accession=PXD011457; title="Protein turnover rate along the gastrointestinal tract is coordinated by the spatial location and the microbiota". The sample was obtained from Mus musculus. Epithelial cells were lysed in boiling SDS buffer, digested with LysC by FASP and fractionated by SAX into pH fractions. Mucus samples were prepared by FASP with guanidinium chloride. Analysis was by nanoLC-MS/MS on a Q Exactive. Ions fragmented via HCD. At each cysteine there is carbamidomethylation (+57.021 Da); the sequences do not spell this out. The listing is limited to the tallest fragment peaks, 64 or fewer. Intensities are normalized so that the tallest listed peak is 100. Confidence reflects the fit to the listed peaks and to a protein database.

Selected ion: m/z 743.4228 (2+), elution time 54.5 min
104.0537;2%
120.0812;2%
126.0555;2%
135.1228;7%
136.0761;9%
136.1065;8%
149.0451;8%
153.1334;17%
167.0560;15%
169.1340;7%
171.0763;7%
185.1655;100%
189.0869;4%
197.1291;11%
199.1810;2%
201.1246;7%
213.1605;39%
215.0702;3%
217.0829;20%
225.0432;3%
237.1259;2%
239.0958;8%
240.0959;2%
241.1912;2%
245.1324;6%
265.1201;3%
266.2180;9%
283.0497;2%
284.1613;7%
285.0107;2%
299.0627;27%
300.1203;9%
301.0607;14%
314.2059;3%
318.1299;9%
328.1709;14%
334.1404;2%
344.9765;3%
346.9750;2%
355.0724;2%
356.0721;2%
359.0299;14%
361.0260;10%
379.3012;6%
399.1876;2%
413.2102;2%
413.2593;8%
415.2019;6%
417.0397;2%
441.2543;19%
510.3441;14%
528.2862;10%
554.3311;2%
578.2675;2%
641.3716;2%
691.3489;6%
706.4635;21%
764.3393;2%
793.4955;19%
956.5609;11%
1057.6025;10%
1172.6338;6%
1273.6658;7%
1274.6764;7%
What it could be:
- LVTDTYSPVMLIK(+6.02), probability 99%
Modified residues: a heavy SILAC label on K13; Molecular formula: C62[13C]6H114N14O20S; Error: +3.7 ppm; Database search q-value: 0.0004; Protein: Xaa-Pro aminopeptidase 2 (Xpnpep2, B1AVD1); Location: 342-354; Species: Mus musculus
Labelled peaks:
104.0537;2% "immonium M"
120.0812;2% "unassigned"
126.0555;2% "unassigned"
135.1228;7% "y1-H2O"
136.0761;9% "immonium Y"
136.1065;8% "y1-NH3"
149.0451;8% "unassigned"
153.1334;17% "y1"
167.0560;15% "unassigned"
169.1340;7% "int PV-CO"
171.0763;7% "unassigned"
185.1655;100% "a2"
189.0869;4% "int TD-CO"
197.1291;11% "int PV"
199.1810;2% "unassigned"
201.1246;7% "int VT"
213.1605;39% "b2"
215.0702;3% "unassigned"
217.0829;20% "int TD"
225.0432;3% "unassigned"
237.1259;2% "int TY-CO"
239.0958;8% "unassigned"
240.0959;2% "unassigned"
241.1912;2% "unassigned"
245.1324;6% "int ML"
265.1201;3% "int TY"
266.2180;9% "y2"
283.0497;2% "unassigned"
284.1613;7% "int SPV"
285.0107;2% "unassigned"
299.0627;27% "unassigned"
300.1203;9% "int TDT-H2O"
301.0607;14% "unassigned"
314.2059;3% "b3"
318.1299;9% "int TDT"
328.1709;14% "int PVM"
334.1404;2% "unassigned"
344.9765;3% "unassigned"
346.9750;2% "unassigned"
355.0724;2% "unassigned"
356.0721;2% "unassigned"
359.0299;14% "unassigned"
361.0260;10% "unassigned"
379.3012;6% "y3"
399.1876;2% "unassigned"
413.2102;2% "unassigned"
413.2593;8% "unassigned"
415.2019;6% "int SPVM"
417.0397;2% "unassigned"
441.2543;19% "int PVML"
510.3441;14% "y4"
528.2862;10% "unassigned"
554.3311;2% "unassigned"
578.2675;2% "unassigned"
641.3716;2% "unassigned"
691.3489;6% "unassigned"
706.4635;21% "y6"
764.3393;2% "unassigned"
793.4955;19% "y7"
956.5609;11% "y8"
1057.6025;10% "y9"
1172.6338;6% "y10"
1273.6658;7% "y11"
1274.6764;7% "y11 iso1"